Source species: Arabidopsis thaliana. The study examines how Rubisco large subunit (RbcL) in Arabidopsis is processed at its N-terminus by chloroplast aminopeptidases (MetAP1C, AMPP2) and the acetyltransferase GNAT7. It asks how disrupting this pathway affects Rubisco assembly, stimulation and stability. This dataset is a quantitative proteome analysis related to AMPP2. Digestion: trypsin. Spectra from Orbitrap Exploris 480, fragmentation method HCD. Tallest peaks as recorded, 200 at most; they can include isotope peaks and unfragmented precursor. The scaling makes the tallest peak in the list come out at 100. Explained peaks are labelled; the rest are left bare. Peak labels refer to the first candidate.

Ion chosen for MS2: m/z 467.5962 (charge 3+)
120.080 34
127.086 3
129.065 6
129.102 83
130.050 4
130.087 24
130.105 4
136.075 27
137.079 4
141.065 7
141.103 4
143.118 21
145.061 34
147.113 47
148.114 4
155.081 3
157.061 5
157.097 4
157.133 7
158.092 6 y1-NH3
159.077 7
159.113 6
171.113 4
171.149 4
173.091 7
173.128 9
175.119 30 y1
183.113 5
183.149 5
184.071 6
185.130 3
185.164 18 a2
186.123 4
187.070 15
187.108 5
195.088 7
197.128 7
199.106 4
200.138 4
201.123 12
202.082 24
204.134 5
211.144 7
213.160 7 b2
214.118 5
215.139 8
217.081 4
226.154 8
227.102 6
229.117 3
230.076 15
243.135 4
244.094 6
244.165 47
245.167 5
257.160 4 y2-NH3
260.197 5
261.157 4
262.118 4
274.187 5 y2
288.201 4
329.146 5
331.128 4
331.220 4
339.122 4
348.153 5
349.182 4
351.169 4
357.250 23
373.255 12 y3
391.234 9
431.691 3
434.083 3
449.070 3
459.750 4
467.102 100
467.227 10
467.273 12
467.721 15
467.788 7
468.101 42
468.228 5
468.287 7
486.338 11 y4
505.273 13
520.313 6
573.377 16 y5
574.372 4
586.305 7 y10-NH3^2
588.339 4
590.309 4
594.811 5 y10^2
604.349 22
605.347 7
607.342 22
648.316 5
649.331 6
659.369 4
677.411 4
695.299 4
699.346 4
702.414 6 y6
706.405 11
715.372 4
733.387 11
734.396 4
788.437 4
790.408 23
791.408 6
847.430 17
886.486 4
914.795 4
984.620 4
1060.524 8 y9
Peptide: IVKDDQESIVVR
Estimated confidence: strong
Lower-ranked matches: none in contention
Modified residues: none
Formula: C60H105N17O21
Calculated monoisotopic mass: 1399.7671 Da
Share of listed intensity explained: 11%
Observed mass: 1399.767 Da
Further peaks fit a co-eluting peptide: SGGEVNFPK, 2+, precursor 467.73. Ions: b2 145.061, y1 147.113, b3 202.082, y2 244.165, y3 391.234, y4 505.273, y6 733.387, y7 790.408, y8 847.430